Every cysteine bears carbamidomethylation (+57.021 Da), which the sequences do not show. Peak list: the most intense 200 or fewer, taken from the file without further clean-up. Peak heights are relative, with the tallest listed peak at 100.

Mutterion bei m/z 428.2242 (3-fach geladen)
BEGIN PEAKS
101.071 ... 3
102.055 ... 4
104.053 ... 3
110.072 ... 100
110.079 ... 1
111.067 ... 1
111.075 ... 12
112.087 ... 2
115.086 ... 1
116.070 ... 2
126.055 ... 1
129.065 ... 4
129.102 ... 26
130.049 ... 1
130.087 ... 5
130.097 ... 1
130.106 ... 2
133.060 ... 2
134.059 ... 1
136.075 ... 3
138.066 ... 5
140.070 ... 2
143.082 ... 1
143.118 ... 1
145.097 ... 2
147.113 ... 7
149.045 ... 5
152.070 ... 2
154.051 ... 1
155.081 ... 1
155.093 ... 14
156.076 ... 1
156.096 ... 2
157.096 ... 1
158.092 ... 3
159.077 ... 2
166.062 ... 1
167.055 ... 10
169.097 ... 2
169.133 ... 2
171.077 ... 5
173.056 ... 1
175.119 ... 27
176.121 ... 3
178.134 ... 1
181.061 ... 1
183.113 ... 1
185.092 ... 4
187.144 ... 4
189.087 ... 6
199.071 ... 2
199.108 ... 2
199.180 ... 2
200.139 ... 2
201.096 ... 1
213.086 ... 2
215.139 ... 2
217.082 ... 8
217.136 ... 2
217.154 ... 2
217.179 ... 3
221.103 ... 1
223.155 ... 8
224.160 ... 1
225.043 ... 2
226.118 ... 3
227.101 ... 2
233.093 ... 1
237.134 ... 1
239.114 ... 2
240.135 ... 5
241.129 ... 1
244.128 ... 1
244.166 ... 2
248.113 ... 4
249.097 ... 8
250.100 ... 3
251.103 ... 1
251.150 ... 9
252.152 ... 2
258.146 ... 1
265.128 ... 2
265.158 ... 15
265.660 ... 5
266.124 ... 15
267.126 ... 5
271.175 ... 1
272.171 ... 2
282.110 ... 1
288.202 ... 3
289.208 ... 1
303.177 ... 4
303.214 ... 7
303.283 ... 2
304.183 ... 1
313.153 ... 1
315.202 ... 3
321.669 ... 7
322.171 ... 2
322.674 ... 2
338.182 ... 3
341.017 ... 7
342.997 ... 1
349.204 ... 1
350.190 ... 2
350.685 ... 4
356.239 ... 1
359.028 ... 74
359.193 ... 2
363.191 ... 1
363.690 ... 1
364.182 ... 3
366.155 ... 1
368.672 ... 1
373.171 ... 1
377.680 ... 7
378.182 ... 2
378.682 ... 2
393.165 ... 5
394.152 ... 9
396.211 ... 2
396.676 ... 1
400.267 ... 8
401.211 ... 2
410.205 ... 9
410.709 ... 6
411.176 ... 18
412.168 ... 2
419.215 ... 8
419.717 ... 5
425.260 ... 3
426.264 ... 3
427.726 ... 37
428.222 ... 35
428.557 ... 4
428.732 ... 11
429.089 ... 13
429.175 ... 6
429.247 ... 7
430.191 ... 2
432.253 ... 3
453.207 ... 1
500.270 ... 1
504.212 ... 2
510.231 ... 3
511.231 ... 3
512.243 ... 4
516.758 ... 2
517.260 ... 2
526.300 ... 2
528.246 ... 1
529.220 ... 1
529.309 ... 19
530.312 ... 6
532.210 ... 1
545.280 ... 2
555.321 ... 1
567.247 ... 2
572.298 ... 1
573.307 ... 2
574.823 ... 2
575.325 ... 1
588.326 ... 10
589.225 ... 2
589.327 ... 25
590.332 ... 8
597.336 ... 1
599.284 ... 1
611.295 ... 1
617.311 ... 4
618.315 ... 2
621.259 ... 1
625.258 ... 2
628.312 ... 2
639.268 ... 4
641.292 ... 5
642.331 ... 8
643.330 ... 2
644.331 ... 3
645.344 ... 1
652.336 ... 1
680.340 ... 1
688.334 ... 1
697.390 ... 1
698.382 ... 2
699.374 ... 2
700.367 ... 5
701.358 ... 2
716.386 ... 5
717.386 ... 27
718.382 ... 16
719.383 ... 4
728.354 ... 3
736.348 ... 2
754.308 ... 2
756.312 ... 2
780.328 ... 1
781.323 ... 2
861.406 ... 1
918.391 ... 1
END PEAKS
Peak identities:
175.119,y1 +R
303.214,y2 +K
432.253,y3 +E
529.309,y4 +P
265.158,y4²⁺
644.331,y5 +D
516.758,y8²⁺ +MEK
573.307,y9²⁺ +L
251.150,b2 +HL
377.680,b6²⁺
158.092,y1-NH3
364.182,b3-H2O
736.348,b6-H2O
368.672,b6-H2O²⁺
223.155,a2
428.222,prec³⁺
373.171,int. EKD
504.212,int. MEKD
102.055,Imm-E
104.053,Imm-M
110.072,Imm-H
112.087,Imm-R-NH3
111.075,Imm-H 13C
176.121,y1 13C
224.160,a2 13C
252.152,b2 13C
265.660,y4²⁺ 13C
378.182,b6²⁺ 13C
378.682,b6²⁺ 13C2
428.557,prec³⁺ 13C
517.260,y8²⁺ 13C
530.312,y4 13C
Rank 1: HLMEKDPEKR (near certain)
Chemical formula: C54H91N17O17S | Mass error: +0.6 ppm | Share of listed intensity explained: 30% | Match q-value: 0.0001 | Protein: Calcium/calmodulin-dependent protein kinase type 1 (CAMK1, Q14012) | Location: 255-264 | Precursor neutral mass: 1281.651 Da | Order taken from the database: M3-K5

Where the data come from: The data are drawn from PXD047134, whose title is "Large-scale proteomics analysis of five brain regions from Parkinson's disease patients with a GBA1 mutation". The sample material stems from Homo sapiens. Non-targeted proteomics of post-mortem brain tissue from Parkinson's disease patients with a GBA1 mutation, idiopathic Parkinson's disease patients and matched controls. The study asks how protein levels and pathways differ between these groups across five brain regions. Experimental condition: material: brain tissue; clinical group: idiopathic Parkinson's disease. Proteins were digested with trypsin. Instrument and fragmentation method: Q Exactive HF, HCD.